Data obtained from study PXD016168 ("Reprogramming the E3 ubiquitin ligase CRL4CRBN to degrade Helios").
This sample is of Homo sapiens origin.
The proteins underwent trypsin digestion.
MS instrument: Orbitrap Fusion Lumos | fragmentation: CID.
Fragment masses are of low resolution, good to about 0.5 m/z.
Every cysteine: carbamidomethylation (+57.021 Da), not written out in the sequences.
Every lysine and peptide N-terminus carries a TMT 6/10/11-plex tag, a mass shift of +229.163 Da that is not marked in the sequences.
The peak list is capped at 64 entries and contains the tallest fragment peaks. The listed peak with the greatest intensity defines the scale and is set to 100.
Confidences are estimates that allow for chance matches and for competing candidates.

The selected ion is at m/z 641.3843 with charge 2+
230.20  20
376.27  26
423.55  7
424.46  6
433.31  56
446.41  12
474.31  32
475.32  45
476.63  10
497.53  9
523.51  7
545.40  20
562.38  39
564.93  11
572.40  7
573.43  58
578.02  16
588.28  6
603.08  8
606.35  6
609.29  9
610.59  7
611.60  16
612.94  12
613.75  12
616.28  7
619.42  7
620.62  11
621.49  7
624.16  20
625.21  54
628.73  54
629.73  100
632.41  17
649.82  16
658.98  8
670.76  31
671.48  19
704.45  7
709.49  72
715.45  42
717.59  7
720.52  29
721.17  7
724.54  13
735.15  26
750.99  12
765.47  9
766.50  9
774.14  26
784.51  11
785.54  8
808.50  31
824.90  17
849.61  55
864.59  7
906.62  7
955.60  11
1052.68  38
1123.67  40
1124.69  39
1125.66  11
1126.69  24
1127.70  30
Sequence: PFVFEGK
P(correct): 0.99
PTMs: only the fixed ones
Molecular formula: C57[13C]8H98N10[15N]2O14
Protein's organism: Homo sapiens
Observed mass: 1280.754 Da
Order not shown by the fragments: none
Annotated peaks: {"y4": 709.49, "b3": 573.43, "y2": 433.31, "b5": 849.61, "y3": 562.38, "b2": 474.31, "y5": 808.50, "b4": 720.52, "y1": 376.27, "a3 or y3-NH3": 545.40, "precursor-H2O(2+)": 632.41, "a2": 446.41, "y6": 955.60, "b6": 906.62}